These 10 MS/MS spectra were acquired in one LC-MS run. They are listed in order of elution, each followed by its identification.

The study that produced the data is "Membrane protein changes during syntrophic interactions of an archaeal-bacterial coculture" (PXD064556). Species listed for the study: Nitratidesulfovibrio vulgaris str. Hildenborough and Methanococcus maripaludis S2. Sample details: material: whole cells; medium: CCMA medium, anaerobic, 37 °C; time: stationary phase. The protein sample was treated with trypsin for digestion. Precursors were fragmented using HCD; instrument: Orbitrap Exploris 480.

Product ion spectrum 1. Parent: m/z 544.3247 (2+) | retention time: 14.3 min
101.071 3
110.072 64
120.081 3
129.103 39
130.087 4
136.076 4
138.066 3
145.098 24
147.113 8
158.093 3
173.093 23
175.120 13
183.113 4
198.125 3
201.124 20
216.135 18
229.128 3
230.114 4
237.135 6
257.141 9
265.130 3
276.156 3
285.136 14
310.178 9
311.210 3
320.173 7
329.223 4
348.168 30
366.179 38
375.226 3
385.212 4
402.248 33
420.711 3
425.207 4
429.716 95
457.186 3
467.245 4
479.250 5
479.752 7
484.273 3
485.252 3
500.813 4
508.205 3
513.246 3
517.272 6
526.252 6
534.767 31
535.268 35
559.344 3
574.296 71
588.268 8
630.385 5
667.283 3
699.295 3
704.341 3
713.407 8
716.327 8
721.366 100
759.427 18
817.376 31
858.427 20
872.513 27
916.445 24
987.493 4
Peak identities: 147.113 is y1 +K; 276.156 is y2 +E; 375.226 is y3 +V; 559.344 is y5 +AL; 630.385 is y6 +A; 759.427 is y7 +E; 872.513 is y8 +I; 500.813 is y9²⁺ +K; 216.135 is b2 +SK; 329.223 is b3 +I; 129.103 is y1-H2O; 130.087 is y1-NH3; 198.125 is b2-H2O; 311.210 is b3-H2O
Peptide matches: {"SKIEAALVEK": 0.90}
Neutral mass: 1086.635 Da
Apparently also in the isolation window: EVHFGDGVAR, charge 2, m/z 543.77; its peaks: 175.120 is y1; 366.179 is b3; 402.248 is y4; 513.246 is b4; 517.272 is y5; 574.296 is y6; 721.366 is y7; 858.427 is y8

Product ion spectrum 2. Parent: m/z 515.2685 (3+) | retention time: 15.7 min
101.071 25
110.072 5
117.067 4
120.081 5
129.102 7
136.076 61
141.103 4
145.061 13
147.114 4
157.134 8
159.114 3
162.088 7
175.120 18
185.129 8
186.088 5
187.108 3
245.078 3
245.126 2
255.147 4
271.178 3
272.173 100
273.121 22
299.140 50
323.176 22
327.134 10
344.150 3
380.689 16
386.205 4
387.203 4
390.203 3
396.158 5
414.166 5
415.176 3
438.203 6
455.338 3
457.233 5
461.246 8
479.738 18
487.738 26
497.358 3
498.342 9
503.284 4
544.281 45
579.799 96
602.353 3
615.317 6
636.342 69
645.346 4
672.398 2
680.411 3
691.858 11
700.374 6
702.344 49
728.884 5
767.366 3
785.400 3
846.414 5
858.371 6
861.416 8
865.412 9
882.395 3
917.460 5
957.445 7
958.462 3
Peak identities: 175.120 is y1 +R; 645.346 is y5; 323.176 is y5²⁺; 380.689 is y6²⁺ +D; 438.203 is y7²⁺ +D; 487.738 is y8²⁺ +V; 544.281 is y9²⁺ +I; 579.799 is y10²⁺ +A; 636.342 is y11²⁺ +L; 700.374 is y12²⁺ +Q; 728.884 is y13²⁺ +G; 145.061 is b2 +SG; 273.121 is b3 +Q; 386.205 is b4 +L; 858.371 is y7-NH3; 957.445 is y8-NH3; 691.858 is y12-NH3²⁺; 117.067 is a2; 245.126 is a3; 157.134 is LA-CO internal; 185.129 is LA internal; 186.088 is GQ internal; 101.071 is imm Q
Peptide matches: {"SGQLAIVDDQGRER": 0.99}
Neutral mass: 1542.784 Da
Apparently also in the isolation window: YYSVEDPR, charge 2, m/z 514.74; its peaks: 272.173 is y2; 327.134 is b2; 387.203 is y3; 414.166 is b3; 615.317 is y5; 702.344 is y6; 865.412 is y7

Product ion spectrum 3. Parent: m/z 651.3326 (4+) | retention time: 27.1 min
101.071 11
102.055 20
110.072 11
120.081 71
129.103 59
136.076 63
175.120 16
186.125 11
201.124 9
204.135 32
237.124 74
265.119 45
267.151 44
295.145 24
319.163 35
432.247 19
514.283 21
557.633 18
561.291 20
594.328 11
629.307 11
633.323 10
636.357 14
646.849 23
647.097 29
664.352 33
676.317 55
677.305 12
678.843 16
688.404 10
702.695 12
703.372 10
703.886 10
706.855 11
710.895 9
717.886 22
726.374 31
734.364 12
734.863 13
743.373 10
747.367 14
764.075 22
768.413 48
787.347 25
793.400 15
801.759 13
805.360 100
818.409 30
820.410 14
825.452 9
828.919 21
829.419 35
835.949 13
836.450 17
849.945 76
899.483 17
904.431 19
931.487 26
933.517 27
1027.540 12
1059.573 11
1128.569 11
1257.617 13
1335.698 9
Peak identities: 204.135 is y2 +GK; 319.163 is y3 +D; 432.247 is y4 +I; 561.291 is y5 +E; 676.317 is y6 +D; 805.360 is y7 +E; 904.431 is y8 +V; 265.119 is b2 +TY; 710.895 is b12²⁺; 768.413 is b13²⁺ +D; 849.945 is b14²⁺ +Y; 899.483 is b15²⁺ +V; 129.103 is y1-H2O; 186.125 is y2-H2O; 787.347 is y7-H2O; 237.124 is a2; 102.055 is imm E; 120.081 is imm F; 136.076 is imm Y
Peptide matches: {"TYVGKKPEKLEFDYVEDEIDGK": 0.90}
Neutral mass: 2601.301 Da

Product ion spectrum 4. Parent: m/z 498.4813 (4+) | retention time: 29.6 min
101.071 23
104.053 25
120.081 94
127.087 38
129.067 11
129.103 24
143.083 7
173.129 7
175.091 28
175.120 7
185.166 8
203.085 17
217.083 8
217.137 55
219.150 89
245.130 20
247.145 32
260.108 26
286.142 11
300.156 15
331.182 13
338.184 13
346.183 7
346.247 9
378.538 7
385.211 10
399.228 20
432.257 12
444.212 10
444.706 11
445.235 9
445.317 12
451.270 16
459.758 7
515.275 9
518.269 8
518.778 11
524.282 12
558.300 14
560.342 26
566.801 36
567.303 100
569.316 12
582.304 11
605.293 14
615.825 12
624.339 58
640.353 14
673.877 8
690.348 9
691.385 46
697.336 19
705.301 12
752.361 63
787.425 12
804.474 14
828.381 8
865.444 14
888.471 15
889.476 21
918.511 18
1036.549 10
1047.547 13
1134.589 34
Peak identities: 175.120 is y1 +R; 338.184 is y2 +Y; 451.270 is y3 +I; 582.304 is y4 +M; 697.336 is y5 +D; 828.381 is y6 +M; 129.067 is b2 +GA; 705.301 is b13²⁺; 101.071 is a2; 104.053 is imm M; 120.081 is imm F
Peptide matches: {"GAAAELHNHDFMDMIYR": 0.90}
Neutral mass: 1989.896 Da
Apparently also in the isolation window: FVISENIMDVAKK, charge 3, m/z 498.61; its peaks: 247.145 is b2; 346.247 is y3; 445.317 is y4; 560.342 is y5; 690.348 is b6; 691.385 is y6; 804.474 is y7; 918.511 is y8; 1134.589 is y10

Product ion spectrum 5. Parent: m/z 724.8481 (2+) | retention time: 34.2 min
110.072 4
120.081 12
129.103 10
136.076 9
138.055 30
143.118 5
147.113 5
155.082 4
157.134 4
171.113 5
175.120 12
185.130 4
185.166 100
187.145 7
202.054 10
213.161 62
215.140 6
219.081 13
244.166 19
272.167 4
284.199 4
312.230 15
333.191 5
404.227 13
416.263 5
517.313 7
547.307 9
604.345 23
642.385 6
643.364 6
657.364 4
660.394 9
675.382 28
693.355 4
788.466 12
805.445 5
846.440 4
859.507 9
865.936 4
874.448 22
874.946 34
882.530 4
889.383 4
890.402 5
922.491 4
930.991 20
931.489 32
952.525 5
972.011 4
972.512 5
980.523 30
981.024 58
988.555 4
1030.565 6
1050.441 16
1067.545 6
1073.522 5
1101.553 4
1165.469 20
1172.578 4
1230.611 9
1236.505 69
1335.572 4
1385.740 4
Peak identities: 147.113 is y1 +K; 244.166 is y2 +P; 642.385 is y6; 805.445 is y7 +Y; 952.525 is y8 +F; 1067.545 is y9 +D; 1230.611 is y10 +Y; 219.081 is b2 +AM(ox); 129.103 is y1-H2O; 155.082 is b2-CH4SO; 120.081 is imm F; 136.076 is imm Y
Peptide matches: {"AM(ox)YDFYGIEVPK": 0.90}
Neutral mass: 1447.682 Da
Apparently also in the isolation window: LVVLGMREQGTEALASLAASR, charge 3, m/z 724.74; its peaks: 175.120 is y1; 213.161 is b2; 312.230 is b3; 333.191 is y3; 404.227 is y4; 517.313 is y5; 604.345 is y6; 675.382 is y7; 788.466 is y8; 859.507 is y9

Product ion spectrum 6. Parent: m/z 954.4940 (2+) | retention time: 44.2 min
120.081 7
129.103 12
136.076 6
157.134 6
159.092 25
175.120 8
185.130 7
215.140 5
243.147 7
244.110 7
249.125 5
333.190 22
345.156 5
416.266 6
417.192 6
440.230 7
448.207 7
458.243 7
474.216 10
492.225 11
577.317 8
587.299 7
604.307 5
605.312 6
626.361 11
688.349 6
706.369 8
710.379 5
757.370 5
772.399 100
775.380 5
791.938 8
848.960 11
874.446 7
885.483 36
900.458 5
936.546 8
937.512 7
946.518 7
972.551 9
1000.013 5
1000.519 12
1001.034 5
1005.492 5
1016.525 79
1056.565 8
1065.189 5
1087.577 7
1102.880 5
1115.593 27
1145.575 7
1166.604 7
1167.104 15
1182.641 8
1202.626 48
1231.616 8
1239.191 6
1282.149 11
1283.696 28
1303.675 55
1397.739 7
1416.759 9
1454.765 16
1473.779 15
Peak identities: 175.120 is y1 +R; 333.190 is y3 +GT; 604.307 is y6 +GVD; 772.399 is y8 +PA; 885.483 is y9 +L; 1016.525 is y10 +M; 1115.593 is y11 +V; 1202.626 is y12 +S; 1303.675 is y13 +T; 1416.759 is y14 +L; 1473.779 is y15 +G; 249.125 is b2 +FT; 492.225 is b4 +WG; 605.312 is b5 +L; 417.192 is b3-H2O; 474.216 is b4-H2O; 587.299 is b5-H2O; 688.349 is b6-H2O; 775.380 is b7-H2O; 874.446 is b8-H2O; 1005.492 is b9-H2O; 577.317 is a5; 215.140 is LT internal; 244.110 is WG internal; 345.156 is TWG internal; 458.243 is TWGL internal; 120.081 is imm F; 159.092 is imm W
Peptide matches: {"FTWGLTSVMLPAGVDGTR": 0.99}
Neutral mass: 1906.973 Da

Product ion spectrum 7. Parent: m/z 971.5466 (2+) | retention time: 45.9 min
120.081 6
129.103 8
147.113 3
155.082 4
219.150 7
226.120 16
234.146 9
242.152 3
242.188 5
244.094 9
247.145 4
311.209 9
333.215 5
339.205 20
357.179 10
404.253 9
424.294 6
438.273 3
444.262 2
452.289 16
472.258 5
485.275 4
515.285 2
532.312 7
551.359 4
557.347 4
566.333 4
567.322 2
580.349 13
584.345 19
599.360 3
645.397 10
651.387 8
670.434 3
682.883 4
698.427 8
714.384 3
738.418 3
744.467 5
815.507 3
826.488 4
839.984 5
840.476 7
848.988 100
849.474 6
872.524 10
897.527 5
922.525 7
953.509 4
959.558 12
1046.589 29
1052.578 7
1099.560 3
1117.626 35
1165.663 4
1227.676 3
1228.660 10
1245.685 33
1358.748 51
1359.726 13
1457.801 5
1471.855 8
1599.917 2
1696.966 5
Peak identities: 147.113 is y1 +K; 1457.801 is y13; 244.094 is b2 +NE; 357.179 is b3 +L; 485.275 is b4 +K; 584.345 is b5 +V; 129.103 is y1-H2O; 242.188 is y2-H2O; 566.333 is b5-H2O; 567.322 is b5-NH3
Peptide matches: {"NELKVPMELISEVAELK": 0.90}
Neutral mass: 1941.079 Da
Apparently also in the isolation window: VFPGALLQASSGAVLQAVSK, charge 2, m/z 972.06; its peaks: 234.146 is y2; 247.145 is b2; 333.215 is y3; 404.253 is y4; 472.258 is b5; 532.312 is y5; 645.397 is y6; 698.427 is b7; 744.467 is y7; 815.507 is y8; 826.488 is b8; 872.524 is y9; 897.527 is b9; 959.558 is y10; 1046.589 is y11; 1117.626 is y12; 1245.685 is y13; 1471.855 is y15; 1599.917 is y17; 1696.966 is y18

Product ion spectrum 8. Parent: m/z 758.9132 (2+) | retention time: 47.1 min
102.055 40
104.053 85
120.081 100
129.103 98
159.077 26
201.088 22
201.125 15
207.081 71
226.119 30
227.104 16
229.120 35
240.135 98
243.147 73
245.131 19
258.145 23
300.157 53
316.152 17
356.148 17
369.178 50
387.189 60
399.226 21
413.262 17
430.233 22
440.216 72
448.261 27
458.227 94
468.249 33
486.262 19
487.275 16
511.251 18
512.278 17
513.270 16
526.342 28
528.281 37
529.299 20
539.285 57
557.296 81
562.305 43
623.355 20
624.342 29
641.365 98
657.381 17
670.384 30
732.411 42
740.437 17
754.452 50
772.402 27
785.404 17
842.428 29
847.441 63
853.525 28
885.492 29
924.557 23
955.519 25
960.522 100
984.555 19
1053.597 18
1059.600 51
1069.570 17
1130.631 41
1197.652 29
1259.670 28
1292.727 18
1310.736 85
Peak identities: 207.081 is y2 +MG; 448.261 is y4 +KL; 562.305 is y5 +N; 732.411 is y7 +GI; 847.441 is y8 +D; 960.522 is y9 +I; 1059.600 is y10 +V; 1130.631 is y11 +A; 1259.670 is y12 +E; 159.077 is b2 +AS; 258.145 is b3 +V; 387.189 is b4 +E; 458.227 is b5 +A; 557.296 is b6 +V; 670.384 is b7 +I; 785.404 is b8 +D; 842.428 is b9 +G; 955.519 is b10 +I; 1197.652 is b12 +NK; 1310.736 is b13 +L; 240.135 is b3-H2O; 369.178 is b4-H2O; 440.216 is b5-H2O; 539.285 is b6-H2O; 1292.727 is b13-H2O; 430.233 is a5; 529.299 is a6; 201.088 is EA internal; 201.125 is VE-CO internal; 229.120 is VE internal; 243.147 is NK internal; 245.131 is LM internal; 300.157 is VEA internal; 316.152 is SVE internal; 399.226 is VEAV internal; 487.275 is NKLM internal; 102.055 is imm E; 104.053 is imm M
Peptide matches: {"ASVEAVIDGINKLMG": 0.99}
Neutral mass: 1515.812 Da

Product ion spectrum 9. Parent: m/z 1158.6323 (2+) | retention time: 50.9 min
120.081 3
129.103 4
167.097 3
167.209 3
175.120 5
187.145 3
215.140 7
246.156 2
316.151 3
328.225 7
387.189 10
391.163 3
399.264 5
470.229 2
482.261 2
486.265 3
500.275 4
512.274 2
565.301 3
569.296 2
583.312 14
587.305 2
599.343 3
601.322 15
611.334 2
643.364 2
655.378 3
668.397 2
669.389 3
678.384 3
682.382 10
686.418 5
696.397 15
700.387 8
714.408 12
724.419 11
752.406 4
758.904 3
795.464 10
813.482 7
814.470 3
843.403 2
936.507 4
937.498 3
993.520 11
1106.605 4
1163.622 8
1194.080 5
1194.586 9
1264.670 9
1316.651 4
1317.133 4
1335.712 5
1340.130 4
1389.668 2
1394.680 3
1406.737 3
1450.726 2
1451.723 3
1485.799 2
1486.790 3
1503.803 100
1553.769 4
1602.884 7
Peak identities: 175.120 is y1 +R; 246.156 is y2 +A; 724.419 is y6; 936.507 is y8 +PD; 993.520 is y9 +G; 1106.605 is y10 +L; 1163.622 is y11 +G; 1264.670 is y12 +T; 1335.712 is y13 +A; 1406.737 is y14 +A; 1503.803 is y15 +P; 752.406 is y15²⁺; 1602.884 is y16 +V; 215.140 is b2 +TL; 328.225 is b3 +L; 399.264 is b4 +A; 601.322 is b6 +SD; 714.408 is b7 +L; 813.482 is b8 +V; 1485.799 is y15-H2O; 1486.790 is y15-NH3; 583.312 is b6-H2O; 696.397 is b7-H2O; 795.464 is b8-H2O; 187.145 is a2; 316.151 is SDL internal; 387.189 is LASD internal; 120.081 is imm F
Peptide matches: {"TLLASDLVPAATGLGPDFFLAAR": 0.90}
Neutral mass: 2315.250 Da

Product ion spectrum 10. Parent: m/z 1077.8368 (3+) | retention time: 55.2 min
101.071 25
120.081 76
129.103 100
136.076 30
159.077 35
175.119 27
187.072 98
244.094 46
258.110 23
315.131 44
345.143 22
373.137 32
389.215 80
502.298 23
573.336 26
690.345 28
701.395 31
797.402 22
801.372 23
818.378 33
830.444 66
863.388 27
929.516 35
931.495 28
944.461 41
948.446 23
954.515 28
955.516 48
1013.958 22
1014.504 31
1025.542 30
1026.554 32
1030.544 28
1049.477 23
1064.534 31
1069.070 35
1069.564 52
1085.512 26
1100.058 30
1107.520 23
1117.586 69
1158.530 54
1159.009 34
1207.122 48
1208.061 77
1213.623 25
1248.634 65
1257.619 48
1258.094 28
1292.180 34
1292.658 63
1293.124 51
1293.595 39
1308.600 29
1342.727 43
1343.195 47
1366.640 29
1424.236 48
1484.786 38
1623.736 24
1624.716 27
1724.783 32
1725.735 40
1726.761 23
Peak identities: 944.461 is y7; 1107.520 is y8 +Y; 1308.600 is y10 +SN; 187.072 is b2 +GE; 244.094 is b3 +G; 373.137 is b4 +E; 818.378 is b8; 129.103 is y1-H2O; 159.077 is a2; 345.143 is a4; 101.071 is imm Q; 120.081 is imm F; 136.076 is imm Y
Peptide matches: {"GEGEQFAVVFAAMGITGEESNYFMDEFKK": 0.90}
Neutral mass: 3230.489 Da